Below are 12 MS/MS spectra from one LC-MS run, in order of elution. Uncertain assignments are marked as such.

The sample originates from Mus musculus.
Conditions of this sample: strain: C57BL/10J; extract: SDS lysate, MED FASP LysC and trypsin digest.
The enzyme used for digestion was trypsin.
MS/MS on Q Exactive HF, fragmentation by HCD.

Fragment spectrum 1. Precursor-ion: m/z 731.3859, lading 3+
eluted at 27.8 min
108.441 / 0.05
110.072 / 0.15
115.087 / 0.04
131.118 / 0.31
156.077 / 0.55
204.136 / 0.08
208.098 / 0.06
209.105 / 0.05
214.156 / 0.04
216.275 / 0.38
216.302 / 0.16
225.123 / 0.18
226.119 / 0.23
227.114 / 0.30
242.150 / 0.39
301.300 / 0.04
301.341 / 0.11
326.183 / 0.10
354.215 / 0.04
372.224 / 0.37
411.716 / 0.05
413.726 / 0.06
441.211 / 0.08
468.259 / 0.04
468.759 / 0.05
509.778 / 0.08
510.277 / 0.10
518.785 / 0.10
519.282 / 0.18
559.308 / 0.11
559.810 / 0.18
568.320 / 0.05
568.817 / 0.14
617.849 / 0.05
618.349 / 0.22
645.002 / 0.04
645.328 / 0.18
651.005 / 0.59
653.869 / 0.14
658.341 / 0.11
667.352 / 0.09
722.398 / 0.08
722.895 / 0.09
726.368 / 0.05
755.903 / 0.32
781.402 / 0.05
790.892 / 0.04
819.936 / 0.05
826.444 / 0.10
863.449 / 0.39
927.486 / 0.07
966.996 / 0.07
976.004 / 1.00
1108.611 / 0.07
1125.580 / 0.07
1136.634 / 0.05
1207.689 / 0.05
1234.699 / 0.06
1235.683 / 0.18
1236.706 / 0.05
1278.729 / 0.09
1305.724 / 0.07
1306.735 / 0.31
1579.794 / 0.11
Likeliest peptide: LQPQSQPTTRGTAPAASQPAGK
Assignment confidence: 0.90
Elemental formula: C92H154N30O32 | Monoisotopic mass: 2191.1345 Da | Bond coverage: 8 of 21
Annotated peaks: y2 204.136 | y4 372.224 | y9 826.444 | y9++ 413.726 | y16++ 755.903 | y17++ 819.936 | y18++ 863.449 | y19++ 927.486 | y20++ 976.004 | y20+++ 651.005 | b2 242.150 | y4-H2O 354.215 | y20-H2O++ 966.996 | b2-NH3 225.123 | a2 214.156 | internal PAG 226.119 | internal QPQS 441.211

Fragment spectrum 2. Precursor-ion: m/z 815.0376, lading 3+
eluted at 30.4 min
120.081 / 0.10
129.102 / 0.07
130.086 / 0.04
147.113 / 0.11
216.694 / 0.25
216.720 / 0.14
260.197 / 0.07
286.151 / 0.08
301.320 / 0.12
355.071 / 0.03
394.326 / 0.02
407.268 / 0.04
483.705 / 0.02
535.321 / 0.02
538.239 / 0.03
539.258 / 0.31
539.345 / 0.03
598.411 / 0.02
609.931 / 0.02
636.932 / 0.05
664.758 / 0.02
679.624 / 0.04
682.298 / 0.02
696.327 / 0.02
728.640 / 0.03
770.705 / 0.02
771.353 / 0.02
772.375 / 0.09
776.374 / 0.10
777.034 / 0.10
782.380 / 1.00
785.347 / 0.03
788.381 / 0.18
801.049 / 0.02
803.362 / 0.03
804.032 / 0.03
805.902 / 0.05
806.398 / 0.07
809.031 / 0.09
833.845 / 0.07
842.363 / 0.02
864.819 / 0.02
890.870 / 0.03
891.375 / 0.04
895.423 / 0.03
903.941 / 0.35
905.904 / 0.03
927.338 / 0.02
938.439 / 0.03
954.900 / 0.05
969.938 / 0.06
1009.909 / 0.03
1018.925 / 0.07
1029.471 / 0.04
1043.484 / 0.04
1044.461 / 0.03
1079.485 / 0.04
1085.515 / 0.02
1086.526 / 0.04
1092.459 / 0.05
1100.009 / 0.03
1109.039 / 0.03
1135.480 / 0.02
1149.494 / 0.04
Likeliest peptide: REPSS(+79.97)PQGRSSNSSENQQFLK
Assignment confidence: 0.95
Could also be: REPS(+79.97)SPQGRSSNSSENQQFLK - 0.05
Localization is not certain.
Elemental formula: C96H156N33O40P | Monoisotopic mass: 2442.0925 Da | Bond coverage: 10 of 20
Annotated peaks (top candidate): y1 147.113 | y2 260.197 | y3 407.268 | y4 535.321 | y16++ 903.941 | y19++ 1079.485 | b2 286.151 | b9++ 538.239 | b12++ 682.298 | b15++ 833.845 | b16++ 890.870 | b17++ 954.900 | b18++ 1018.925 | b19++ 1092.459 | y1-H2O 129.102 | y1-NH3 130.086 | y16-NH3++ 895.423 | y20-NH3++ 1135.480 | b5-H3PO4 539.258 | b17-H3PO4++ 905.904 | b18-H3PO4++ 969.938 | b20-H3PO4++ 1100.009 | precursor-H3PO4+++ 782.380 | precursor-H2O+++ 809.031 | imm(F) 120.081 | b16++ isotope 891.375

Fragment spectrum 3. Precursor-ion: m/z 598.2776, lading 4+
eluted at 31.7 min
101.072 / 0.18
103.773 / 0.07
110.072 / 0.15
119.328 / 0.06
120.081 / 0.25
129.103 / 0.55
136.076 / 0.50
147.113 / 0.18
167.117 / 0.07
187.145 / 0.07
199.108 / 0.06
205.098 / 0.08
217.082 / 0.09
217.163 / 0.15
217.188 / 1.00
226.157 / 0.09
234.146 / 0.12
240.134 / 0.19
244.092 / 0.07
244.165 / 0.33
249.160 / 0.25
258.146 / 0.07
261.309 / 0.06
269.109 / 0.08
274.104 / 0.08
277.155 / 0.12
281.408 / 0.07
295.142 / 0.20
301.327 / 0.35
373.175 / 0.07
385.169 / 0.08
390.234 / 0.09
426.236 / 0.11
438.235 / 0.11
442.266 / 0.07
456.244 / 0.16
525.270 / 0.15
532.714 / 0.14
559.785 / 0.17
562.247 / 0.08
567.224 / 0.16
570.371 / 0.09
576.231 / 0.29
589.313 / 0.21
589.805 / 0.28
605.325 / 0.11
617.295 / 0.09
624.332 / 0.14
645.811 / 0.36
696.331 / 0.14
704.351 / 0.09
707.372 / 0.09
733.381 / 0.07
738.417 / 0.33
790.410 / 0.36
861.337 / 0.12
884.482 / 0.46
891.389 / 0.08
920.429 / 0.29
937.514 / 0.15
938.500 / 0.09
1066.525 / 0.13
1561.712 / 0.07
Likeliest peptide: KEPTPATNGCTGDAN(+0.98)GHPQAPTPK
Assignment confidence: 0.80
Could also be: other - 0.20
Annotated peaks: y1 147.113 | y2 244.165 | y4 442.266 | y7 738.417 | y8++ 438.235 | y11++ 559.785 | y12++ 617.295 | y13++ 645.811 | y14++ 696.331 | b2 258.146 | b4 456.244 | b5++ 277.155 | b6 624.332 | y1-H2O 129.103 | y2-H2O 226.157 | b2-H2O 240.134 | b7-H2O 707.372 | internal GDA 244.092 | internal TGD 274.104 | imm(Q) 101.072 | imm(H) 110.072

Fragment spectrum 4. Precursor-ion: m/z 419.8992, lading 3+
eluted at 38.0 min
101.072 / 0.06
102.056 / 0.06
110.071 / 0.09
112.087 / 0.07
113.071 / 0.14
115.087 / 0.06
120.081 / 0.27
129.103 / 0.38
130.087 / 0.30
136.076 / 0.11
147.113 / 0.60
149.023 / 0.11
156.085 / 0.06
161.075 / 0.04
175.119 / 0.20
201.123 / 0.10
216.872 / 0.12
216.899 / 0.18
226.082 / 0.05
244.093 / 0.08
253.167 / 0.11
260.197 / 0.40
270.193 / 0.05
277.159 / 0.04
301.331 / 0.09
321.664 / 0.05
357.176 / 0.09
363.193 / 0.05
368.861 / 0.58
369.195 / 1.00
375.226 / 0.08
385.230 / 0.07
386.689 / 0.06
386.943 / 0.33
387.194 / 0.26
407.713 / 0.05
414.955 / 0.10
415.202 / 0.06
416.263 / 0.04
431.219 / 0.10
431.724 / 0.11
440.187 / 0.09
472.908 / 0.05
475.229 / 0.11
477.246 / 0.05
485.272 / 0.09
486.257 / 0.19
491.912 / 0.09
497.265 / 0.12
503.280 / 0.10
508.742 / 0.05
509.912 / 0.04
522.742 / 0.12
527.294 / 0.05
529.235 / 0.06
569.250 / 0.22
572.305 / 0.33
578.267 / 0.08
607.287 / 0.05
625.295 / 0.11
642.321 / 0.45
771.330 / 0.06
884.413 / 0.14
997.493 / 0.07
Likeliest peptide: IREQN(+0.98)LQDIK
Assignment confidence: 0.98
Elemental formula: C53H92N16O19 | Monoisotopic mass: 1256.6725 Da | Bond coverage: 7 of 9
Annotated peaks: y1 147.113 | y2 260.197 | y3 375.226 | y4 503.280 | b2 270.193 | b4 527.294 | b5 642.321 | b5++ 321.664 | y1-H2O 129.103 | y1-NH3 130.087 | y4-H2O 485.272 | y4-NH3 486.257 | b2-NH3 253.167 | b5-NH3 625.295 | internal QN(+0.98)L 357.176 | internal REQN(+0.98) 529.235 | imm(Q) 101.072 | imm(E) 102.056 | imm(R-NH3) 112.087

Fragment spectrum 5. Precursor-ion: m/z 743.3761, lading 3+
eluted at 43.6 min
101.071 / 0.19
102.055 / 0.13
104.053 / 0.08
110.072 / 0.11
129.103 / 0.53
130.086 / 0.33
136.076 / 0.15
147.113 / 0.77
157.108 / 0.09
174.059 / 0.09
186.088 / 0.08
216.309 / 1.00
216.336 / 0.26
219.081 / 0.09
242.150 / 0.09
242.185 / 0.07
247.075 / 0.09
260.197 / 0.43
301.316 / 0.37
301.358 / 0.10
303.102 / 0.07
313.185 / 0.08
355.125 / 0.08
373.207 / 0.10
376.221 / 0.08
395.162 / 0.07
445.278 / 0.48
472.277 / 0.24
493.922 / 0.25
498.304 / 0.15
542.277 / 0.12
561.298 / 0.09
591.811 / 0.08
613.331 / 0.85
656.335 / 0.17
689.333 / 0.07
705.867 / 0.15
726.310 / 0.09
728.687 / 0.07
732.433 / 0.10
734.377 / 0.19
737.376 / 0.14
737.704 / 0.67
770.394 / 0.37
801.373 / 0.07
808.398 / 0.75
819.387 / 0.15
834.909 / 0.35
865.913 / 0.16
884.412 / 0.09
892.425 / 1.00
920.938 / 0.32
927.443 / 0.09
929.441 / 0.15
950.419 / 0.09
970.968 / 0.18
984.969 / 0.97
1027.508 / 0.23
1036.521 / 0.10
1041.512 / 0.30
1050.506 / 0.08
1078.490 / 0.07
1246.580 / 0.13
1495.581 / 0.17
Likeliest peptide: RIVEN(+0.98)GQERVEVEEDGQLK
Assignment confidence: 0.99
Elemental formula: C92H154N28O36 | Monoisotopic mass: 2227.1081 Da | Bond coverage: 14 of 18
Annotated peaks: y1 147.113 | y2 260.197 | y4 445.278 | y6 689.333 | y14++ 808.398 | y15++ 865.913 | y18++ 1036.521 | b4 498.304 | b5 613.331 | b8 927.443 | b9++ 542.277 | b10++ 591.811 | b11++ 656.335 | b12++ 705.867 | b13++ 770.394 | b14++ 834.909 | b15++ 892.425 | b16++ 920.938 | b17++ 984.969 | b18++ 1041.512 | y1-H2O 129.103 | y1-NH3 130.086 | y2-H2O 242.185 | y7-NH3 801.373 | y17-H2O++ 970.968 | y18-H2O++ 1027.508 | precursor-H2O+++ 737.376 | precursor-NH3+++ 737.704 | internal GQ 186.088 | internal QL 242.150 | imm(Q) 101.071 | imm(E) 102.055

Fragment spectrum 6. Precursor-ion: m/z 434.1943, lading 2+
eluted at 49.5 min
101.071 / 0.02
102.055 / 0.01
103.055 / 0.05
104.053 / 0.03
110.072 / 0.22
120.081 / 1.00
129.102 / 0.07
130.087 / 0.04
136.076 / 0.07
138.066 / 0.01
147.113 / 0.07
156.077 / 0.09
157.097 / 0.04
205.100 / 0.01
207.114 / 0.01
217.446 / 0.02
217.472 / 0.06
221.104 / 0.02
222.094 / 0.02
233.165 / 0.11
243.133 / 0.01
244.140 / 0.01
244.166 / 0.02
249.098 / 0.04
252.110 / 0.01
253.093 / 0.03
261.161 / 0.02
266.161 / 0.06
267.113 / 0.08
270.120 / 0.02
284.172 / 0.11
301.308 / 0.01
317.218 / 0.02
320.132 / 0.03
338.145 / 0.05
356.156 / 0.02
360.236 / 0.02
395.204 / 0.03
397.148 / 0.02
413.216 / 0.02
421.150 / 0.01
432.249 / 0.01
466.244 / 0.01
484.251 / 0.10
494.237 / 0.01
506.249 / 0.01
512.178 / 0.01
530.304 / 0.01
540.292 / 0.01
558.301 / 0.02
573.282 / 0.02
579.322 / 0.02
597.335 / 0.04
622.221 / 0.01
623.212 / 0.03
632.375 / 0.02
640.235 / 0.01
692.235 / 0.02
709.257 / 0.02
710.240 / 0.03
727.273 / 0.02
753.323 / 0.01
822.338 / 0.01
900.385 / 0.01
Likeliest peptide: not identified

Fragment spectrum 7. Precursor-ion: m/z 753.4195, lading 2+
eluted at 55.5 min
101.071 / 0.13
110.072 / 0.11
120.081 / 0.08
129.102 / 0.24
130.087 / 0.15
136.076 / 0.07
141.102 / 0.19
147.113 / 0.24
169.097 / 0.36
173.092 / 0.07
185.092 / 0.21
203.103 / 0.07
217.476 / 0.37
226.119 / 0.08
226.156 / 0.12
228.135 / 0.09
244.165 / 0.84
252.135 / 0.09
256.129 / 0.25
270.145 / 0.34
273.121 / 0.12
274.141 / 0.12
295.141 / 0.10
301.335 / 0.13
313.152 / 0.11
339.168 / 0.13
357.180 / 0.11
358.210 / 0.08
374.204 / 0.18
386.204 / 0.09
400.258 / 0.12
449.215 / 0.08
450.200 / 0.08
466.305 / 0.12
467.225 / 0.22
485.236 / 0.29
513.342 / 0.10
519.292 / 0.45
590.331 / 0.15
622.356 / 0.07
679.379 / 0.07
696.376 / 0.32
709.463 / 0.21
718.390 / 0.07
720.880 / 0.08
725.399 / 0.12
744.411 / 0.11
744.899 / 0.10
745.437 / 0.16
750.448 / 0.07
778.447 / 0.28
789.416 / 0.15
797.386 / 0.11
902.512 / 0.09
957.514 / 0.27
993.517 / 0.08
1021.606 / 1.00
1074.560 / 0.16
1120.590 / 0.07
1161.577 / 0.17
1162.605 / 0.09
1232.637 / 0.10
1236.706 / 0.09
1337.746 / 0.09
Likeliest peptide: PATSQPSQPVLGVPK
Assignment confidence: 0.99
Elemental formula: C67H112N18O21 | Monoisotopic mass: 1504.8249 Da | Bond coverage: 9 of 14
Annotated peaks: y1 147.113 | y2 244.165 | y4 400.258 | y5 513.342 | y7 709.463 | y10 1021.606 | y12 1236.706 | y13 1337.746 | b2 169.097 | b3 270.145 | b4 357.180 | b5 485.236 | b8 797.386 | b10 993.517 | y1-H2O 129.102 | y1-NH3 130.087 | y2-H2O 226.156 | y14-NH3++ 696.376 | b3-H2O 252.135 | b4-H2O 339.168 | b5-H2O 467.225 | a2 141.102 | precursor-H2O++ 744.411 | precursor-NH3++ 744.899 | internal AT 173.092 | internal PS 185.092 | internal QP 226.119 | internal SQP-H2O 295.141 | internal SQP 313.152 | internal PVLGV 466.305 | internal PSQPVL 622.356 | imm(Q) 101.071

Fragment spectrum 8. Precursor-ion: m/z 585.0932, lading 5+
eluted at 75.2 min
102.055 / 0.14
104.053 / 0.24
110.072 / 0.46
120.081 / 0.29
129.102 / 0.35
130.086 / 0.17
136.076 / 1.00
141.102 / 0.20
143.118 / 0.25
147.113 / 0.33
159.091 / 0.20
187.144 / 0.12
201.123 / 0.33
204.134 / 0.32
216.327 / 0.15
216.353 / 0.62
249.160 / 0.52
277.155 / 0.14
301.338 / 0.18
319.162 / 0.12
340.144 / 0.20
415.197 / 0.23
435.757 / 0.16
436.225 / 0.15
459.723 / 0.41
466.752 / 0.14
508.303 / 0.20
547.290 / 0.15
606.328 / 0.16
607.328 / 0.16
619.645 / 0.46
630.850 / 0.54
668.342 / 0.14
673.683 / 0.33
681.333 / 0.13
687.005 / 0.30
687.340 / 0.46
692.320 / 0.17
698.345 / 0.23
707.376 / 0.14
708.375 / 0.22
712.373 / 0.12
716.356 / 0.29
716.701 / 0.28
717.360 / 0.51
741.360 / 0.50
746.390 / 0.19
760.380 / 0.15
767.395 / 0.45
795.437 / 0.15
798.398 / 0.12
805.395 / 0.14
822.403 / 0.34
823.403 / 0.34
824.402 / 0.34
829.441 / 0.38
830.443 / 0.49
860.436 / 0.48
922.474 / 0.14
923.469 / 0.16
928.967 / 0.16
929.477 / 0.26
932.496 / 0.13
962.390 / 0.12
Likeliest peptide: IWDLNMENRPVETYQVHEYLRSK selected as M+1
Assignment confidence: 0.70
Could also be: IWDLNMEN(+0.98)RPVETYQVHEYLRSK - 0.10; IWDLN(+0.98)MENRPVETYQVHEYLRSK - 0.10
The extra dalton could be deamidation or an isotope peak.
Annotated peaks (top candidate): y1 147.113 | y6 795.437 | y7 932.496 | y7++ 466.752 | y11++ 712.373 | y16+++ 673.683 | y17+++ 716.701 | y18+++ 760.380 | y19+++ 798.398 | b3 415.197 | y1-H2O 129.102 | y1-NH3 130.086 | imm(E) 102.055 | imm(M) 104.053 | imm(H) 110.072 | imm(Y) 136.076 | imm(W) 159.091

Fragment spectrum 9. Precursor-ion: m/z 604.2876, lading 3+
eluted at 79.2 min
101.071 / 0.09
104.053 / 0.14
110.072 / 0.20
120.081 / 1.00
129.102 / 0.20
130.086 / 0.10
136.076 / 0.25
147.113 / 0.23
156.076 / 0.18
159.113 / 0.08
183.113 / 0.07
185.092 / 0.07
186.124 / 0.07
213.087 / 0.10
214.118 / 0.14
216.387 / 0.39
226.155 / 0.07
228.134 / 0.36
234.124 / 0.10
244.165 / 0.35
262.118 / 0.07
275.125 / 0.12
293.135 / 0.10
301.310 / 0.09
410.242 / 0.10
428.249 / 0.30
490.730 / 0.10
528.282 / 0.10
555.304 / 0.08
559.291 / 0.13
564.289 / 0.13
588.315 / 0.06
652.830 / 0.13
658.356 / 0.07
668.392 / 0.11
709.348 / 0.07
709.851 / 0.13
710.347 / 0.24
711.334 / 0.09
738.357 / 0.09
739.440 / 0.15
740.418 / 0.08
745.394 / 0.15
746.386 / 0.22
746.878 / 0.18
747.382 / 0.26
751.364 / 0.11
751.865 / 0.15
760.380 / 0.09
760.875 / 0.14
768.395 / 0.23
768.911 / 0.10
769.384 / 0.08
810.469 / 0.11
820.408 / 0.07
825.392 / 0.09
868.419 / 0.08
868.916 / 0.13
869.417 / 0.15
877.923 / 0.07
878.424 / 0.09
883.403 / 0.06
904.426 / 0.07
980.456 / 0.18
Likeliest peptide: INVNFQDPDGFSALHH
Assignment confidence: 0.90
Elemental formula: C81H115N23O25 | Monoisotopic mass: 1809.8434 Da | Bond coverage: 7 of 15
Annotated peaks: y1 156.076 | y2 293.135 | y5 564.289 | y8 883.403 | y9 980.456 | y9++ 490.730 | b2 228.134 | b5 588.315 | y2-H2O 275.125 | imm(Q) 101.071 | imm(H) 110.072 | imm(F) 120.081

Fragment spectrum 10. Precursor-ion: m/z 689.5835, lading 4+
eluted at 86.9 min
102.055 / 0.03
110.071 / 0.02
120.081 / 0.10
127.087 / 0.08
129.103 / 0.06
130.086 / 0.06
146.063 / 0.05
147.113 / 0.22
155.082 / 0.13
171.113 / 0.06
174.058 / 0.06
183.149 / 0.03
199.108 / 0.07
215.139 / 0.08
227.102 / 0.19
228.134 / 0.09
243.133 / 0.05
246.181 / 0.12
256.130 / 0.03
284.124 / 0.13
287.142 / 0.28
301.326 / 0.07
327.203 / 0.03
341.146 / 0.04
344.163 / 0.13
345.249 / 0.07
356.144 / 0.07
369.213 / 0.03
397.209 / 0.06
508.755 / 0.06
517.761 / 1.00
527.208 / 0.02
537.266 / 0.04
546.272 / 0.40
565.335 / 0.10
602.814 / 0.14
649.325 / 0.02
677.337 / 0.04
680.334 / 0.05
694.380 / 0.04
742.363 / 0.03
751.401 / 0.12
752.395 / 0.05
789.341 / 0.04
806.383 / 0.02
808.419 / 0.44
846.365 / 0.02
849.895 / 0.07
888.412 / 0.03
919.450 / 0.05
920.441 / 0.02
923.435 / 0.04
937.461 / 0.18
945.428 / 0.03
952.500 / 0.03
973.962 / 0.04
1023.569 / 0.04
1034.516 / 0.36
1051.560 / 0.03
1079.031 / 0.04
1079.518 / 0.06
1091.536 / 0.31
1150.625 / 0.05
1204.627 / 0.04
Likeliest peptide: IEPEEPITFSEEAFVSHYRSGAMK selected as M+1
Assignment confidence: 0.90
Elemental formula: C123H184N30O40S | Monoisotopic mass: 2753.3007 Da | Bond coverage: 8 of 23
Annotated peaks: y1 147.113 | y12++ 677.337 | y14++ 806.383 | y15++ 849.895 | y16++ 923.435 | y17++ 973.962 | y19++ 1079.031 | b2 243.133 | b7 808.419 | y1-H2O 129.103 | y1-NH3 130.086 | a2 215.139 | imm(E) 102.055 | imm(H) 110.071 | imm(F) 120.081

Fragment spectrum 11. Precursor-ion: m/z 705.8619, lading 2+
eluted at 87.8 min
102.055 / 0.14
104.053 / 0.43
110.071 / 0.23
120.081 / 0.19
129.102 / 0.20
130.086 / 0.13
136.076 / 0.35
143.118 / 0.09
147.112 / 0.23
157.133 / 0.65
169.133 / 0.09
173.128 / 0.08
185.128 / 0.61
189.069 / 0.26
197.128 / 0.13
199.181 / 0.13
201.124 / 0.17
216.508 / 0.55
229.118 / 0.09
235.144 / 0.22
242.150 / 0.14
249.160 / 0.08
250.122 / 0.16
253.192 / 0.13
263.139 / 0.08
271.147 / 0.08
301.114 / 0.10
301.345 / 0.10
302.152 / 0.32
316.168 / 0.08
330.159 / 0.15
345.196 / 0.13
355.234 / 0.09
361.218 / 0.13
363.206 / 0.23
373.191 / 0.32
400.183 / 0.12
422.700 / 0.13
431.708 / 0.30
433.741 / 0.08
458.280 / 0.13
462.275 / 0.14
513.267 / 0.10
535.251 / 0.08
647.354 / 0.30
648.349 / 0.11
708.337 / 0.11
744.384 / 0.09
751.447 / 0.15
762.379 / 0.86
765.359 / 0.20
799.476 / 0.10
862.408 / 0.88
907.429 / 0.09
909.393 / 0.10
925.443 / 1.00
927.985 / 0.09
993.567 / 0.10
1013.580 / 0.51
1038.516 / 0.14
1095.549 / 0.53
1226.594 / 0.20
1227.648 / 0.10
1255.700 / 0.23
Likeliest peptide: ALMGLYN(+0.98)GQVLCK
Assignment confidence: 0.99
Elemental formula: C62H103N15O18S2 | Monoisotopic mass: 1409.7047 Da | Bond coverage: 10 of 12
Annotated peaks: y1 147.112 | y2 250.122 | y3 363.206 | y4 462.275 | y6 647.354 | y7 762.379 | y8 925.443 | y10 1095.549 | y11 1226.594 | b2 185.128 | b3 316.168 | b4 373.191 | y1-H2O 129.102 | y1-NH3 130.086 | y3-H2O 345.196 | a2 157.133 | internal MG 189.069 | internal N(+0.98)GQ 301.114 | internal LMG 302.152 | internal N(+0.98)GQV 400.183 | imm(M) 104.053 | imm(Y) 136.076

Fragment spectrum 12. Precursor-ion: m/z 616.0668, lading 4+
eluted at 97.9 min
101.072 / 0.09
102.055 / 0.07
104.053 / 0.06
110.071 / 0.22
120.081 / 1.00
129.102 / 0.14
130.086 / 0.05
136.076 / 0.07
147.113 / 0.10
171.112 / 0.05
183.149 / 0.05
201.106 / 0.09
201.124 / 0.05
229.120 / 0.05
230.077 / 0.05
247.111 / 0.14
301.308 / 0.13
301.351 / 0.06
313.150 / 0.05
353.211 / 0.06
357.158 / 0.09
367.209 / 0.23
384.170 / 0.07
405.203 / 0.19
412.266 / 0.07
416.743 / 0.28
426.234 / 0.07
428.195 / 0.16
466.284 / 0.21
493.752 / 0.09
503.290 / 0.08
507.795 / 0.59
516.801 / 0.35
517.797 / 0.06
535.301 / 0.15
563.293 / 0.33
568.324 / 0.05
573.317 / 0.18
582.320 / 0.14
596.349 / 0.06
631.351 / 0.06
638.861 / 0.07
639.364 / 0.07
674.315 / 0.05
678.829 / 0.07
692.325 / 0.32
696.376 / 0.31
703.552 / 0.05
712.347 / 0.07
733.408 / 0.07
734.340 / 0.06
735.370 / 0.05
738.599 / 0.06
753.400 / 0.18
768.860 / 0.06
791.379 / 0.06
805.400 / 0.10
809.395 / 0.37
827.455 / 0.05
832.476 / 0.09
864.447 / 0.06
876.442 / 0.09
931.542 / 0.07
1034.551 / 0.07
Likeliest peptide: RAALPSHVVTMLDNFPTNLHPM
Assignment confidence: 0.99
Elemental formula: C109H173N31O30S2 | Monoisotopic mass: 2460.2406 Da | Bond coverage: 14 of 21
Annotated peaks: y2 247.111 | y3 384.170 | y6 712.347 | y7 809.395 | y7++ 405.203 | b4 412.266 | b6 596.349 | b7 733.408 | b7++ 367.209 | b8 832.476 | b8++ 416.743 | b9 931.542 | b9++ 466.284 | b10++ 516.801 | b11++ 582.320 | b12++ 638.861 | b13++ 696.376 | b14++ 753.400 | y7-H2O 791.379 | b10-H2O++ 507.795 | b11-H2O++ 573.317 | internal VT 201.124 | internal LD 229.120 | internal DN 230.077 | internal PTN 313.150 | internal PTNL 426.234 | internal PTNLH 563.293 | imm(M) 104.053 | imm(H) 110.071 | imm(F) 120.081 | b12++ isotope 639.364